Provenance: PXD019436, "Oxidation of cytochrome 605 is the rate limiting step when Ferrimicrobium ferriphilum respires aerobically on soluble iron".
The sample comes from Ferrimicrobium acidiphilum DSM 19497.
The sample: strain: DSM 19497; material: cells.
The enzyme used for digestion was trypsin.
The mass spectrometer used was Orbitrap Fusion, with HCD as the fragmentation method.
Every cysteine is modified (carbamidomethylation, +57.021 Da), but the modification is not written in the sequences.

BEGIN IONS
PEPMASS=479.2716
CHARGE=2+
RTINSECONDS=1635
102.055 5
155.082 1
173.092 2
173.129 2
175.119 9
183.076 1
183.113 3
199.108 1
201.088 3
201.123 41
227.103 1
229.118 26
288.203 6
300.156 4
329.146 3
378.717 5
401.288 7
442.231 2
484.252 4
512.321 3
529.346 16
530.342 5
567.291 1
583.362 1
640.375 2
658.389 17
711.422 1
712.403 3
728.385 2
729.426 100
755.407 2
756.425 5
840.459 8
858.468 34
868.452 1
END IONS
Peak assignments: 175.12 [y1] | 288.20 [y2] | 401.29 [y3] | 529.35 [y4] | 658.39 [y5] | 729.43 [y6] | 858.47 [y7] | 229.12 [b2] | 300.16 [b3] | 512.32 [y4-NH3] | 640.38 [y5-H2O] | 711.42 [y6-H2O] | 712.40 [y6-NH3] | 840.46 [y7-H2O] | 201.12 [a2] | 173.09 [int(EA-CO)] | 183.08 [int(EA-H2O)] | 201.09 [int(EA)] | 329.15 [int(AEQ)] | 442.23 [int(AEQL)] | 102.06 [immonium E]
Proposed peptide: VEAEQLLR
Reliability: 0.99
Competing matches: none
Chemical formula: C41H72N12O14 | Theoretical neutral mass: 956.5291 Da | Share of listed intensity explained: 89% | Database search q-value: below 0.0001 | From protein: NAD-specific glutamate dehydrogenase (gdhB, A0A0D8FYP6) | Location: 185-192 | Species: Ferrimicrobium acidiphilum | Order not fixed by the main ion series: none